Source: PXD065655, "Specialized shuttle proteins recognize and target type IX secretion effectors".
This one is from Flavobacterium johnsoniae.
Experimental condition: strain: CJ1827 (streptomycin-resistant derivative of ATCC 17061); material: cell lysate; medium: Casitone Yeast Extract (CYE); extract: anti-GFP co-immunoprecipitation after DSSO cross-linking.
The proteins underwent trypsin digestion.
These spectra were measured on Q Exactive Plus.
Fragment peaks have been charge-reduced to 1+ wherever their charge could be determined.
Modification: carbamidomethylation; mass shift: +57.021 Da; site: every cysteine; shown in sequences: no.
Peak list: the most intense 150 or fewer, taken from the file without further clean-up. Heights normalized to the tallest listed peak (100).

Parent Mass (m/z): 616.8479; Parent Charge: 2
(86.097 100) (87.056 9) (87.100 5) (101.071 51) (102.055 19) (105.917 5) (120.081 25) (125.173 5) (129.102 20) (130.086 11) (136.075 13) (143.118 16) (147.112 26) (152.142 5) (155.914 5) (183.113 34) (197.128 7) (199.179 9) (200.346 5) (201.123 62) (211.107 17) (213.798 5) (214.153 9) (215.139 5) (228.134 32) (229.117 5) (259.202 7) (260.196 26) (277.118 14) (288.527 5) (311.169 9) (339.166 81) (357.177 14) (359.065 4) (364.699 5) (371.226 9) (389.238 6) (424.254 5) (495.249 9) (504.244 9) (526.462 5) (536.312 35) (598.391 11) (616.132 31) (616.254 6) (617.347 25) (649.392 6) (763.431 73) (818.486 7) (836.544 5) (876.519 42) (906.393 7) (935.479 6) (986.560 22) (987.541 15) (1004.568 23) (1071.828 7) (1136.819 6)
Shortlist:
1) EVQINIFEIK	secure, 99%
PTMs: none | Molecular formula: C57H93N13O17 | Theoretical neutral mass: 1231.6812 Da | Precursor mass error: +0.0 ppm | Bonds covered: 8 of 9 | Residues the ladder does not order: E1-V2
Fragment assignments:
- L/I immonium, 86.10
- N immonium, 87.06
- L/I immonium isotope, 87.10
- Q immonium, 101.07
- a1+, 102.06
- F immonium, 120.08
- y1-H2O+, 129.10
- y1-NH3+, 130.09
- y1+, 147.11
- a2+, 201.12
- b2-H2O+, 211.11
- int VQ, 228.13
- b2+, 229.12
- y2+, 260.20
- int FE, 277.12
- b3-H2O+, 339.17
- b3+, 357.18
- y3-H2O+, 371.23
- y3+, 389.24
- int NIFE, 504.24
- y4+, 536.31
- y5+, 649.39
- y6+, 763.43
- y7+, 876.52
- y8-H2O+, 986.56
- y8-NH3+, 987.54
- y8+, 1004.57